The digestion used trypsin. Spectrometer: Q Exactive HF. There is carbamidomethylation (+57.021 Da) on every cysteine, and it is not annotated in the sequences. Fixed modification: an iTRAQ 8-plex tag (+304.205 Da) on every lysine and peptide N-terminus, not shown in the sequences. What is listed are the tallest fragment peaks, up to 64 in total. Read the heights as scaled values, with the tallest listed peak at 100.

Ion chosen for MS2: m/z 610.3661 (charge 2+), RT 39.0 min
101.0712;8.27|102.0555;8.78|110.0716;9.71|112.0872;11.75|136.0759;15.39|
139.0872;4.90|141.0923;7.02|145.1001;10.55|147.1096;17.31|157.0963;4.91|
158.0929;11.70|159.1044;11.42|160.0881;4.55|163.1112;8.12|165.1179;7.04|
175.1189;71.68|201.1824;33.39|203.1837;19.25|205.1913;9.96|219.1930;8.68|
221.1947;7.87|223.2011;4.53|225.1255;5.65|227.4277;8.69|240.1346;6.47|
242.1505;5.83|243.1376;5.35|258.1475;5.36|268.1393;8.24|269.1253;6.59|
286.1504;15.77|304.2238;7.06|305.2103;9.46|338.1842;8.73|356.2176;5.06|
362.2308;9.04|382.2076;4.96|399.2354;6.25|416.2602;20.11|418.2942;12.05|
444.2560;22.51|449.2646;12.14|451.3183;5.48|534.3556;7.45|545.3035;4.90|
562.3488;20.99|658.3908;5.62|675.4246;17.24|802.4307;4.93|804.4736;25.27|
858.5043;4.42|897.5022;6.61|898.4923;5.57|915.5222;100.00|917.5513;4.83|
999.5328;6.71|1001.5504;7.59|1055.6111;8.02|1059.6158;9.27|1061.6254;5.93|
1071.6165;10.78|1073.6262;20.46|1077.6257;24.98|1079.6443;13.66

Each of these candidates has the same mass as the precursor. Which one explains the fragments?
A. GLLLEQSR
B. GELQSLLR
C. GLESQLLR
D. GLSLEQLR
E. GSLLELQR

Option E, GSLLELQR. b and y ions matched to peaks: 3 for A, 3 for B, 3 for C, 9 for D and 11 for E.

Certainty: 99%
Interpreted peaks:
m/z 175.1189: y(1)
m/z 416.2602: y(3)
m/z 545.3035: y(4)
m/z 658.3908: y(5)
m/z 858.5043: y(7)
m/z 362.2308: b(1)
m/z 449.2646: b(2)
m/z 562.3488: b(3)
m/z 675.4246: b(4)
m/z 804.4736: b(5)
m/z 917.5513: b(6)
m/z 158.0929: y(1)-NH3
m/z 286.1504: y(2)-NH3
m/z 399.2354: y(3)-NH3
m/z 534.3556: a(3)
m/z 356.2176: internal LLE
m/z 101.0712: imm(Q)
m/z 102.0555: imm(E)
m/z 112.0872: imm(R-NH3)
m/z 305.2103: tag ion